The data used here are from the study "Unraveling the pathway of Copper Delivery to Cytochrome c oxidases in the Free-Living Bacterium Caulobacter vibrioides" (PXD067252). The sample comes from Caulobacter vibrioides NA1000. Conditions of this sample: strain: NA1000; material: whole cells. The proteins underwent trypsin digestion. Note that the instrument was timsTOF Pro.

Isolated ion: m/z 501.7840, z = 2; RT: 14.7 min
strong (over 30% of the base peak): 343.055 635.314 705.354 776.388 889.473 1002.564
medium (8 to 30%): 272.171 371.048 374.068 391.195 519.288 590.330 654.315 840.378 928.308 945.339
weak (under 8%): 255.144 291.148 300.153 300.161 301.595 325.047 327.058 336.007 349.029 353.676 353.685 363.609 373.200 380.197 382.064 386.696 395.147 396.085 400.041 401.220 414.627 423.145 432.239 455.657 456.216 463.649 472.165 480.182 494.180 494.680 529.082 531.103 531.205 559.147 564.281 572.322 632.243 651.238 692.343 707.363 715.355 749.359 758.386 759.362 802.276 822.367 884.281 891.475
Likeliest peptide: ILADAKTDR - 0.99
Mods: none
Theoretical neutral mass: 1001.5506 Da
Precursor error: +2.9 ppm
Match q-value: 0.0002
Source protein: Dihydrolipoyl dehydrogenase (CCNA_00346, A0A0H3C3C8)
Protein positions: 399-407
Species: Caulobacter vibrioides
Precursor neutral mass: 1001.553 Da
Assignments: {"y_3": 391.195, "y_4": 519.288, "y_5": 590.330, "y_6": 705.354, "y_7": 776.388, "y_8": 889.473, "y_5-H2O": 572.322, "y_7-H2O": 758.386, "y_7-NH3": 759.362, "p": 1002.564}